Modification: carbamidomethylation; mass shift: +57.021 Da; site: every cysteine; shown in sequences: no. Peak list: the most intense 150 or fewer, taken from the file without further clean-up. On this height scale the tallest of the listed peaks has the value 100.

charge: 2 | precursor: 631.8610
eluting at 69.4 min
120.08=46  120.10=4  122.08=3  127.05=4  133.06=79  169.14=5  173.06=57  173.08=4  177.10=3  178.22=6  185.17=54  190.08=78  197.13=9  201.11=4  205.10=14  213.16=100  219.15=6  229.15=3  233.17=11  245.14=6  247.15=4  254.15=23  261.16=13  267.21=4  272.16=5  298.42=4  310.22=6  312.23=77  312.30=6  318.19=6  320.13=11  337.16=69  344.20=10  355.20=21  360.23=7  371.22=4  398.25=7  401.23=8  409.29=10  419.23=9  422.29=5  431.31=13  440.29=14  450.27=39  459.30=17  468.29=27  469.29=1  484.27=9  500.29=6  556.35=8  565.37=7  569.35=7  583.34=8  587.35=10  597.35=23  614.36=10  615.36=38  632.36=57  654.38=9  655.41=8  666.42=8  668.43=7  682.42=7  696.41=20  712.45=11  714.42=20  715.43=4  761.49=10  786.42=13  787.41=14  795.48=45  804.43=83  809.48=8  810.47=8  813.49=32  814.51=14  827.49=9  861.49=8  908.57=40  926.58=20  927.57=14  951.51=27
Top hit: IVVFPVGTIFGN [secure]
PTMs: none
Monoisotopic mass: 1261.7071 Da
Error: +0.3 ppm
Matched intensity: 66%
Backbone bonds with an ion: 9 of 11
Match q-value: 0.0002
Measured neutral mass: 1261.707 Da
Stretches of unproven order: I1-V2, V6-G7
Annotated peaks: imm. F at 120.08 | y1 at 133.06 | int. PV-CO at 169.14 | y2-NH3 at 173.06 | a2 at 185.17 | y2 at 190.08 | int. PV at 197.13 | int. FG at 205.10 | b2 at 213.16 | int. VF-CO at 219.15 | int. IF-CO at 233.17 | int. VF at 247.15 | int. PVG at 254.15 | int. IF at 261.16 | int. GTI at 272.16 | b3 at 312.23 | int. IFG at 318.19 | y3-NH3 at 320.13 | int. VFP at 344.20 | int. PVGT at 355.20 | a4 at 431.31 | b4 at 459.30 | int. PVGTI at 468.29 | b5 at 556.35 | int. PVGTIF at 615.36 | b7 at 712.45 | y8-H2O at 786.42 | y8-NH3 at 787.41 | b8-H2O at 795.48 | y8 at 804.43 | b8 at 813.49 | b9-H2O at 908.57 | b9 at 926.58 | y9 at 951.51

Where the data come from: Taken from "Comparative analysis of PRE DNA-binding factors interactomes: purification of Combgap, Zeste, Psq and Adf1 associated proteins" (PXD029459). Source species: Drosophila melanogaster. S2 nuclear extract immunoprecipitated with antibody-coupled protein A Sepharose, SDS elution, TCA precipitation, SDC reduction/alkylation, trypsin digestion, SDB-RPS StageTip cleanup; nanoLC C18 reverse phase, Orbitrap Fusion Lumos, DDA with HCD. The protein sample was treated with trypsin for digestion. The mass spectrometer was Orbitrap Fusion Lumos.